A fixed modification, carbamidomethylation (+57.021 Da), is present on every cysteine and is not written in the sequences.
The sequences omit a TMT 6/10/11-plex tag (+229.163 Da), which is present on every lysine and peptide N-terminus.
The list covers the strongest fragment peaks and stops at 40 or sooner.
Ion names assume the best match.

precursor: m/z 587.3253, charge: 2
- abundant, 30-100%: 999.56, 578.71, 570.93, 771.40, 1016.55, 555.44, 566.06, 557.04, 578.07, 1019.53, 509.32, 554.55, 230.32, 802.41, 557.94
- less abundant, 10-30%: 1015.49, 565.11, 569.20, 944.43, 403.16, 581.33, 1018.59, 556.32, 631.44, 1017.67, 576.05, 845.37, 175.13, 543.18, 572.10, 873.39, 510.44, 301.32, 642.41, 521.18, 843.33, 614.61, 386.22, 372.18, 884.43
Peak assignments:
y1 +R	175.13
y3 +LD	403.16
y7	802.41
y8 +A	873.39
b1 +A	301.32
b2 +A	372.18
b5 +AQA	642.41
b6 +E	771.40
b7 +L	884.43
b8 +D	999.56
y3-NH3	386.22
prec-H2O++	578.71
Ranked matches:
- AAAQAELDR: high
Modified residues: only the fixed ones | Chemical formula: C46[13C]4H85N14[15N]O17 | Mass error: +0.7 ppm | Share of listed intensity explained: 33% | Cleavages seen: 6 of 8 | Source protein: Myosin-2 heavy chain (PAPYR_185, A0ABQ8UV24) | Precursor neutral mass: 1172.636 Da | Order not fixed by the main ion series: A3-A5

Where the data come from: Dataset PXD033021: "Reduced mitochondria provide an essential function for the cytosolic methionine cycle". The sample was sourced from Paratrimastix pyriformis. Sample details: material: cells; tmt channels: differential centrifugation subcellular fractions (LOPIT). The peptides result from digestion with trypsin. Acquired on Orbitrap Fusion with CID. Fragment masses are of low resolution, good to about 0.5 m/z.